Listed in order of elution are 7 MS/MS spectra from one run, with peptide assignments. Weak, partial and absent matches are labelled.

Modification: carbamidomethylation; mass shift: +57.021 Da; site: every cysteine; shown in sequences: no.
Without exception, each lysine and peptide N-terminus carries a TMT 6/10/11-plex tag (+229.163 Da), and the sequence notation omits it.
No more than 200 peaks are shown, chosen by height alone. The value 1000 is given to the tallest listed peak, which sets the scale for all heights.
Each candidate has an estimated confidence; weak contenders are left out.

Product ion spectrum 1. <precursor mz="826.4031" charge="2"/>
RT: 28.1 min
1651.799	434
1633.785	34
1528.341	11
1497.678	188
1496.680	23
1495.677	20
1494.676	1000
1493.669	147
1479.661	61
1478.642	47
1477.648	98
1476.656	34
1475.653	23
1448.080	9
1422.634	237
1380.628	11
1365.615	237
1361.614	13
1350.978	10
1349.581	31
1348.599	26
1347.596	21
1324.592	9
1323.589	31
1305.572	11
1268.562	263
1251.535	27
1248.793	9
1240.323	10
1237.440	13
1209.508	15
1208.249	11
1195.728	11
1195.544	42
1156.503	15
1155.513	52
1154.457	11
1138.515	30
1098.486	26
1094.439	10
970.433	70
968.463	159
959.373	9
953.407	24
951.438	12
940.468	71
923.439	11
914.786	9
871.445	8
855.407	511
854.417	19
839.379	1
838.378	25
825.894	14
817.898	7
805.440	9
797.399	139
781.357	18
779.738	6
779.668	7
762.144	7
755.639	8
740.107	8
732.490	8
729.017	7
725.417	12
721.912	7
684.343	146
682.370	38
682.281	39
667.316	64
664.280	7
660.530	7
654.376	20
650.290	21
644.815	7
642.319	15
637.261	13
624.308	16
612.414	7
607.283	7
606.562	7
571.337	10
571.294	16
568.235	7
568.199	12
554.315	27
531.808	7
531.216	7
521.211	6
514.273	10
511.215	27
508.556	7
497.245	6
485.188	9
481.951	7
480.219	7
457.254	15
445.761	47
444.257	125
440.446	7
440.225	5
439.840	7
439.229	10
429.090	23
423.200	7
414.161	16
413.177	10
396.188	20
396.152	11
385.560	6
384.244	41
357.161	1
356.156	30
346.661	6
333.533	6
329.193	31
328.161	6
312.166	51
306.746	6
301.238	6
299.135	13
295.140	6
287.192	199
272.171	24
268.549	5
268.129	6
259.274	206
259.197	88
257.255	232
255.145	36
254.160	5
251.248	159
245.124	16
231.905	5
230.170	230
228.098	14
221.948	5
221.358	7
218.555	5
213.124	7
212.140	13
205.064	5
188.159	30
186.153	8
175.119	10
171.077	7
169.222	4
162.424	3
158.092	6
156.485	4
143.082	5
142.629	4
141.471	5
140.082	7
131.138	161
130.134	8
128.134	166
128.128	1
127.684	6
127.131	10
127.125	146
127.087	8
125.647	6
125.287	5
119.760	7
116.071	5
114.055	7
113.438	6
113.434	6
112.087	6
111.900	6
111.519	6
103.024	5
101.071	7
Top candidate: GPP[+15.9949]GQDGNP[+15.9949]GGQGPR (fairly high, 90%)
Theoretical neutral mass: 1650.7913 Da
Intensity explained: 52%
Protein: Collagen, type II, alpha (MGAL_10B034337, A0A8B6FD83)
Order taken from the database: none
Explained peaks: y1 (175.119), y2 (272.171), y3 (329.193), y4 (457.254), y5 (514.273), y6 (571.294), y7 (684.343), y9 (855.407), y10 (970.433), y11 (1098.486), y12 (1155.513), y13 (1268.562), y14 (1365.615), b1 (287.192), b2 (384.244), b4 (554.315), b5 (682.370), b6 (797.399), b7 (854.417), b8 (968.463), b11 (1195.544), b13 (1380.628), y1-NH3 (158.092), y2-H2O (254.160), y2-NH3 (255.145), y3-NH3 (312.166), y4-NH3 (440.225), y5-NH3 (497.245), y7-NH3 (667.316), y8-NH3 (781.357), y9-NH3 (838.378), y10-NH3 (953.407), y13-NH3 (1251.535), y14-H2O (1347.596), y14-NH3 (1348.599), b8-NH3 (951.438), a1 (259.197), a5 (654.376), a8 (940.468), precursor-NH3++ (817.898), precursor (1651.799), int. P[+15.9949]GG (228.098), int. PP[+15.9949]G (268.129), int. P[+15.9949]GQ (299.135), int. P[+15.9949]GGQ (356.156), int. PP[+15.9949]GQ (396.188), int. P[+15.9949]GGQG (413.177), int. P[+15.9949]GQD (414.161), int. PP[+15.9949]GQD (511.215), int. PP[+15.9949]GQDG (568.235), immonium Q (101.071), immonium R-NH3 (112.087), whole tag (230.170), reporter (127.125), reporter (127.131), reporter (128.128), reporter (128.134), reporter (130.134), reporter (131.138), int. P[+15.9949]GGQ isotope (357.161), y9-NH3 isotope (839.379)

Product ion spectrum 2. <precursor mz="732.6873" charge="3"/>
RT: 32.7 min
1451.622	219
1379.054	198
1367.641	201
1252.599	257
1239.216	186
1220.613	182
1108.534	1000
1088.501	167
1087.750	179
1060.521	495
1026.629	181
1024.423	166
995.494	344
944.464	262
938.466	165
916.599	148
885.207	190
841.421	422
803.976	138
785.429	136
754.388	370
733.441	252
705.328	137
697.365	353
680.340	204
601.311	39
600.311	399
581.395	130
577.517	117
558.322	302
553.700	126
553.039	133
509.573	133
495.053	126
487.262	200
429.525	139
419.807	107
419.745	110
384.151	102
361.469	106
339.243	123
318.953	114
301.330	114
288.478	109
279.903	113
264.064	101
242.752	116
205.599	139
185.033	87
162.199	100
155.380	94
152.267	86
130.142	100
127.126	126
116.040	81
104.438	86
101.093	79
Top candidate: RGDP[+15.9949]GTDGSP[+15.9949]GPSGPP[+15.9949]GPTGR (medium, 70%)
Explained peaks: y5 (487.262), y6 (600.311), y7 (697.365), y8 (754.388), y9 (841.421), y10 (938.466), y11 (995.494), y12 (1108.534), y14 (1252.599), y15 (1367.641), b3 (558.322), b7 (944.464), b9 (1088.501), y7-NH3 (680.340), y16-NH3 (1451.622), a9 (1060.521), reporter (127.126), reporter (130.142), y6 isotope (601.311)

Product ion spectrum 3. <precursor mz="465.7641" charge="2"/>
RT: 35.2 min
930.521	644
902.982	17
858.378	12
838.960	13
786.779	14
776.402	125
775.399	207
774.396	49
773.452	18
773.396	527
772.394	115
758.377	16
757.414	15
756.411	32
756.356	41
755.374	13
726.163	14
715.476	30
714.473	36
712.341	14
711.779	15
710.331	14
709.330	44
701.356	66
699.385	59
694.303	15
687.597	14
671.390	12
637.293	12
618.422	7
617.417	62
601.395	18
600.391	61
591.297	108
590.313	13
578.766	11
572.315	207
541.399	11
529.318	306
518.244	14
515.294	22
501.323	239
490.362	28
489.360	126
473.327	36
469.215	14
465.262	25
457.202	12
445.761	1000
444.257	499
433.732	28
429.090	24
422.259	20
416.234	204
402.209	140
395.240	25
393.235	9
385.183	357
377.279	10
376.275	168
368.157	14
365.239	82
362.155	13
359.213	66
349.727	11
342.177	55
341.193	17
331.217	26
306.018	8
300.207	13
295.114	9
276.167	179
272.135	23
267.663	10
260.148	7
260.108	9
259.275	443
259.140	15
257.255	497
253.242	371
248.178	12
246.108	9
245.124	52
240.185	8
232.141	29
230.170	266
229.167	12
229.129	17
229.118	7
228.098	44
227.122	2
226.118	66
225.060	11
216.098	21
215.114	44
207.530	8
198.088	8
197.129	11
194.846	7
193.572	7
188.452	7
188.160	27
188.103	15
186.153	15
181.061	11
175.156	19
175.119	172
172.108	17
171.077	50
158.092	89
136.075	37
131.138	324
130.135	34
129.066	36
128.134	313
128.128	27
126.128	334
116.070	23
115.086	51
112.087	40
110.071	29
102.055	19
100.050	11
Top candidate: EGLP[+15.9949]GGR (low, 50%)
Explained peaks: y1 (175.119), y2 (232.141), y4 (402.209), y5 (515.294), y6 (572.315), b1 (359.213), b2 (416.234), b3 (529.318), b5 (699.385), b6 (756.411), y1-NH3 (158.092), y2-NH3 (215.114), y3-NH3 (272.135), y4-NH3 (385.183), a1 (331.217), a3 (501.323), a5 (671.390), precursor (930.521), int. P[+15.9949]GG (228.098), immonium E (102.055), immonium R-NH3 (112.087), whole tag (230.170), reporter (126.128), reporter (128.128), reporter (128.134), reporter (130.135), reporter (131.138), b6 isotope (757.414)

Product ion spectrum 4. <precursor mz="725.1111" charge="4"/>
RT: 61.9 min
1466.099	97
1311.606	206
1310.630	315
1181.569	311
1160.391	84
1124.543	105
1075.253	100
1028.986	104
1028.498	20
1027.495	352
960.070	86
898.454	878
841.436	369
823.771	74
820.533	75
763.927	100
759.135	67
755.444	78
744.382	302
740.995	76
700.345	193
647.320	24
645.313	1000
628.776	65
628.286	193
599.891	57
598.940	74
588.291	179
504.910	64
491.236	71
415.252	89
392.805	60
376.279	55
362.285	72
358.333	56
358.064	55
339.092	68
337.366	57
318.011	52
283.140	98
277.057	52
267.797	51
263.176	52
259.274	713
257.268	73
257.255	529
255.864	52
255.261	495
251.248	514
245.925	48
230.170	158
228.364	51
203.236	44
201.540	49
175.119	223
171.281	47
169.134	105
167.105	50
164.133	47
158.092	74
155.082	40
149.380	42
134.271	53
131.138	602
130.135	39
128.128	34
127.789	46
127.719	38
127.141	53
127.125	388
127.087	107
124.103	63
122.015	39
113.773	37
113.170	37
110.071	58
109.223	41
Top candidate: not identified

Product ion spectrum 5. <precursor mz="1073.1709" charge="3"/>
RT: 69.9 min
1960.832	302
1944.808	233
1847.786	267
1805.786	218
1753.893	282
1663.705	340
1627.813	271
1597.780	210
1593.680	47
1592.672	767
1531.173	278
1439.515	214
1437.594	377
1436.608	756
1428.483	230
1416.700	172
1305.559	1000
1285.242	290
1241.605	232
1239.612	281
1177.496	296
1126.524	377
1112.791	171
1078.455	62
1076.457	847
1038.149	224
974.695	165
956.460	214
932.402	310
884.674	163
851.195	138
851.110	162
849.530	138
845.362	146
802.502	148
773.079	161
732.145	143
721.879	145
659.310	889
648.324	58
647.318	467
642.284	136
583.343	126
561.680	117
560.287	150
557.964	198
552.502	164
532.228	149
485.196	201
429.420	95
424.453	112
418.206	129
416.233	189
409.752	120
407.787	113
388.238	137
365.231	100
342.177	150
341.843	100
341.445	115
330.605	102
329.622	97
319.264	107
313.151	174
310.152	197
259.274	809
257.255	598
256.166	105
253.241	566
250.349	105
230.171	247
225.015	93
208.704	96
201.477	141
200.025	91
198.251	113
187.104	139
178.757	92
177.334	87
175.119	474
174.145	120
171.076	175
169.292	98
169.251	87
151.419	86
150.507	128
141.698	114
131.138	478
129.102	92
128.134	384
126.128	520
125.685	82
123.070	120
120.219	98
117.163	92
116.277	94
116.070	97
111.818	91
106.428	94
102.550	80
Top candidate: GESGSP[+15.9949]GRP[+15.9949]GLP[+15.9949]GQAGVMGATGSSGEP[+15.9949]GAAGDR (low, 40%)
Explained peaks: y1 (175.119), y4 (418.206), y7 (659.310), y9 (845.362), y10 (932.402), y12 (1076.457), y13 (1177.496), y15 (1305.559), y16 (1436.608), y18 (1592.672), y19 (1663.705), b2 (416.233), b4 (560.287), b5 (647.318), y7-NH3 (642.284), y22-NH3 (1944.808), b8-NH3 (956.460), b10-NH3 (1126.524), b11-NH3 (1239.612), a2 (388.238), int. P[+15.9949]GAA (313.151), int. P[+15.9949]GAAGD (485.196), whole tag (230.171), reporter (126.128), reporter (128.134), reporter (131.138), b5 isotope (648.324), y18 isotope (1593.680)

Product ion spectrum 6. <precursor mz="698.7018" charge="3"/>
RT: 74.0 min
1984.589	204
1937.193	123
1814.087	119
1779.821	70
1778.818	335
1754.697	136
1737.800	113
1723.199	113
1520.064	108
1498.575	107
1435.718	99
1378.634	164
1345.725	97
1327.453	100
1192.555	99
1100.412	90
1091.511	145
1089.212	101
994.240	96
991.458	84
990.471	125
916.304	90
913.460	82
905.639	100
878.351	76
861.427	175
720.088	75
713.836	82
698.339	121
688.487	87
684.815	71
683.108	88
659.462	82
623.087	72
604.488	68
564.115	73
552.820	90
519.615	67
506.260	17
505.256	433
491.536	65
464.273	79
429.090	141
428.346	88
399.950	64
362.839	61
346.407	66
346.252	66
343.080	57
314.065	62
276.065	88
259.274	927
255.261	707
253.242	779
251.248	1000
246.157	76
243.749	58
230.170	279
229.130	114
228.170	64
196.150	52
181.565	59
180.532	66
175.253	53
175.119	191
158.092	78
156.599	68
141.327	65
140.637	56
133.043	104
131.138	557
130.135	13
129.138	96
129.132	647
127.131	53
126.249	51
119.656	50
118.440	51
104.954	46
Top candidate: EKGETTEQLN[+0.9840]CVAR (high, 98%)
Theoretical neutral mass: 2093.0829 Da
Intensity explained: 29%
Protein: Rootletin (MGAL_10B030738, A0A8B6DTX0)
Order taken from the database: E1-K2, G3-E4, Q8-N10, C11-V12
Explained peaks: y1 (175.119), y2 (246.157), y4 (505.256), y7 (861.427), y8 (990.471), y9 (1091.511), y10 (1192.555), y12 (1378.634), b6++ (552.820), y1-NH3 (158.092), y2-NH3 (229.130), immonium C(cam) (133.043), whole tag (230.170), reporter (127.131), reporter (129.132), reporter (129.138), reporter (130.135), reporter (131.138), y4 isotope (506.260)

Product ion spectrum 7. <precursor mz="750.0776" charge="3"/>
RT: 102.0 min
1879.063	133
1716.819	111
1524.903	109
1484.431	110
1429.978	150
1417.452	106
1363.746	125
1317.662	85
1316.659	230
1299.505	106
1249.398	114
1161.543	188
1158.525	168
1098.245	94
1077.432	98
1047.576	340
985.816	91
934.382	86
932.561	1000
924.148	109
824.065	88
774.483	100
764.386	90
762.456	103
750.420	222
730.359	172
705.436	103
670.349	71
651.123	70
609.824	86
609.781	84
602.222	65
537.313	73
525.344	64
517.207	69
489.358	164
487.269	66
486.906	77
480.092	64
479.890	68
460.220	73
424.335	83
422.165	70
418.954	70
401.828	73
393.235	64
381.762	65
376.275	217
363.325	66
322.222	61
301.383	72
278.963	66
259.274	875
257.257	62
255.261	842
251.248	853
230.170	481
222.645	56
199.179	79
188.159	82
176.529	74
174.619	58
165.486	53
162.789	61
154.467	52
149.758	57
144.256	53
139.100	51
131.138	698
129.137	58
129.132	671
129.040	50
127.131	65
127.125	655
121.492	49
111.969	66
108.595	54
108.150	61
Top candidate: QEQDRTTIN[+0.9840]GLGSELK (medium, 70%)
Explained peaks: y1 (376.275), y2 (489.358), y4 (705.436), y5 (762.456), y7 (932.561), y8 (1047.576), b2 (487.269), b4 (730.359), b9 (1316.659), whole tag (230.170), reporter (127.125), reporter (127.131), reporter (129.132), reporter (129.137), reporter (131.138), b9 isotope (1317.662)

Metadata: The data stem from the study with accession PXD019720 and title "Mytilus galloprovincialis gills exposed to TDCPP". Sampled organism(s): Mytilus galloprovincialis. Recorded for this sample: run type: fraction series; material: gills; mixed conditions: control, solvent control (acetone) and TDCPP 10 µg/L at 7 and 28 days; extract: high pH reversed-phase peptide fraction; fraction: fraction 2. The protease here was trypsin. Instrument = LTQ Orbitrap Elite.